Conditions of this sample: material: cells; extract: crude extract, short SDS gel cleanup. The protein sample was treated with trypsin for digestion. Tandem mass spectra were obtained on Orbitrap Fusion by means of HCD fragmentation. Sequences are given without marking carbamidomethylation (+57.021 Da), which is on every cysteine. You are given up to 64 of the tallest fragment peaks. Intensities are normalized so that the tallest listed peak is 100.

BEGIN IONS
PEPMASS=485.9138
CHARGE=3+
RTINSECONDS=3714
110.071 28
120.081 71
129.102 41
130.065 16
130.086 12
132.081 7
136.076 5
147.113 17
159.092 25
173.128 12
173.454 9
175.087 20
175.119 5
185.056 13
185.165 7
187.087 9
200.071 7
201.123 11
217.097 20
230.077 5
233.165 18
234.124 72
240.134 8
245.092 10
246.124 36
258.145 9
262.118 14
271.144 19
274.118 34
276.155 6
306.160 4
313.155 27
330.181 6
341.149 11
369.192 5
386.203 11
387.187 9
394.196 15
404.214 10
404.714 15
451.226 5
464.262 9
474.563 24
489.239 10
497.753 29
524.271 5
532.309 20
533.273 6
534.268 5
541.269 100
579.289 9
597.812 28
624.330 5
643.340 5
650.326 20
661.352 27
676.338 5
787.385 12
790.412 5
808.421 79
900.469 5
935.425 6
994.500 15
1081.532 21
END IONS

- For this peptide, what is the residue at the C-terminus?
  K, that is, lysine.

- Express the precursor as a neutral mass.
  The expression (m/z − 1.00728) × 3 evaluates to 1454.720 Da.

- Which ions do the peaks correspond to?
  120.081 Imm-F, 129.102 y1-H2O, 130.086 y1-NH3, 147.113 y1, 159.092 Imm-W, 173.128 internal IS-CO, 201.123 internal IS, 234.124 a2, 245.092 b2-NH3, 246.124 internal SW-CO, 258.145 y2-H2O, 262.118 b2, 274.118 internal SW, 276.155 y2, 386.203 y3-H2O, 387.187 y3-NH3, 404.214 y3, 404.714 y6++, 489.239 y7-NH3++, 497.753 y7++, 532.309 y4, 533.273 internal FEKQ, 534.268 internal FISW, 541.269 y8++, 597.812 y9++, 643.340 y5-H2O, 661.352 y5, 790.412 y6-H2O, 808.421 y6, 994.500 y7, 1081.532 y8

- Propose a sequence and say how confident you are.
    NFISWFEKQEK (0.99)

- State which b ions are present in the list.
  b2.

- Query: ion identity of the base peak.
  The ion observed at m/z 541.269 is y8++. It represents the last 8 residues (SWFEKQEK), charge 2+.